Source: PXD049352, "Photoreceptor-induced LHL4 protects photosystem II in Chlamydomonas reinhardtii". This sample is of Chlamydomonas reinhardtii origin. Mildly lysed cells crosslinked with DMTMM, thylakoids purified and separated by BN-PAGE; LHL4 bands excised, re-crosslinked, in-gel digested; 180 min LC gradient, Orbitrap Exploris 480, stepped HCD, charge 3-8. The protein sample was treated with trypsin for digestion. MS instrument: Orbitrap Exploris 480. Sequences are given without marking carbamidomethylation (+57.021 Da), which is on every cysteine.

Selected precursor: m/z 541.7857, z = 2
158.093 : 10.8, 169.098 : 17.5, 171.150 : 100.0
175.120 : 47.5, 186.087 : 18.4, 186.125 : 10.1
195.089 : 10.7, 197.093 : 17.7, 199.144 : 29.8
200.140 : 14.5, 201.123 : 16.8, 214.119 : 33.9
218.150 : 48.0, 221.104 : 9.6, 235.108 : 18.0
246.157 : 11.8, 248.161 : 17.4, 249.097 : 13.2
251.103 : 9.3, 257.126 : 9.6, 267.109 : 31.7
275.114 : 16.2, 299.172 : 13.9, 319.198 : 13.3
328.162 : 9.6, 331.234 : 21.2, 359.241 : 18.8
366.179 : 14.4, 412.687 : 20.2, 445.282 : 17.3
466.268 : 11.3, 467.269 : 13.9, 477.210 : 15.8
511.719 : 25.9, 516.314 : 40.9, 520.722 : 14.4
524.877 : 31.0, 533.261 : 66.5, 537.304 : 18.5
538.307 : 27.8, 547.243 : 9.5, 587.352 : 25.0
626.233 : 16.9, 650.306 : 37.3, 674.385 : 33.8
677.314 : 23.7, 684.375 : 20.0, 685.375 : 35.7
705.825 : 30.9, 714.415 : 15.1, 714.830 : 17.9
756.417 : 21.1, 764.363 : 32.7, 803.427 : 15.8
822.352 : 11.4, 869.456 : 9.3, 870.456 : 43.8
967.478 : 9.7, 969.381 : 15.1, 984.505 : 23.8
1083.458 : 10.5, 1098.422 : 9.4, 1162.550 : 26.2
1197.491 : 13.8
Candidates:
1) VNNAFAFATK - high
PTMs: none
Calculated monoisotopic mass: 1081.5556 Da
Precursor mass error: +1.1 ppm
Residues whose order the peaks leave open: V1-N2, T9-K10
Assigned peaks:
248.161: y2
319.198: y3
466.268: y4
537.304: y5
684.375: y6
869.456: y8
214.119: b2
328.162: b3
197.093: b2-NH3
186.125: a2